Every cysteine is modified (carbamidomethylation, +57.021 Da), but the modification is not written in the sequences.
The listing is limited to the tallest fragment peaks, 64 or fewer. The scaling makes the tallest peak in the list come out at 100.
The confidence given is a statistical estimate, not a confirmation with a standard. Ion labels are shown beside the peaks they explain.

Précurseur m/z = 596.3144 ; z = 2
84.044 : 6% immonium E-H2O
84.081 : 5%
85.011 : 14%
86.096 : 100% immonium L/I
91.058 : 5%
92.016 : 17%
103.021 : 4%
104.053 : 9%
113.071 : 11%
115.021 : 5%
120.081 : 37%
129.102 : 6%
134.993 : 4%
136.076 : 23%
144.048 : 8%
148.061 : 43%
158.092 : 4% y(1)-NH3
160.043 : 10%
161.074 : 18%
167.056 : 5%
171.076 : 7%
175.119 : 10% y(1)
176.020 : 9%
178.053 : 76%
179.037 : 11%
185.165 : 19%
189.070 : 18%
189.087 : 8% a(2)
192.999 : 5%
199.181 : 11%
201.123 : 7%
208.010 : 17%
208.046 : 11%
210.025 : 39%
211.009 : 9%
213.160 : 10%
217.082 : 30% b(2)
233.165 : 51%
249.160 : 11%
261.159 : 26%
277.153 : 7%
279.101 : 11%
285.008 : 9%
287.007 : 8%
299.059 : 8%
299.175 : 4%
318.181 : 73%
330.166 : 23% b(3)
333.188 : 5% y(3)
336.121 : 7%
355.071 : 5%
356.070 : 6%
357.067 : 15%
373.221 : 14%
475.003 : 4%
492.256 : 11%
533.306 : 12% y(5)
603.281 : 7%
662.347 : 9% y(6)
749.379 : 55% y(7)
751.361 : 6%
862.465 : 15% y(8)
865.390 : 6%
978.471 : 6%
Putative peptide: TDLISESLASR [secure]
Modified residues: none
Formula: C49H86N14O20
Calculated mass: 1190.6143 Da
Precursor mass error: -0.0 ppm
Intensity explained: 26%
Backbone bonds with an ion: 7 of 10
From protein: Laminin subunit alpha-1 (Lama1, P19137)
Residues: 1937-1947
Neutral mass: 1190.614 Da

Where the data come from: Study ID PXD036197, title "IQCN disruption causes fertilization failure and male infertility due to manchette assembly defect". Species sampled: Mus musculus. Sample details: strain: C57BL/6J; material: testis; time: 8 weeks of age; extract: calmodulin immunoprecipitation eluate. For digestion, trypsin was used. The measurements were made on Q Exactive HF. Charge deconvolution was applied to those fragments whose charge was readable.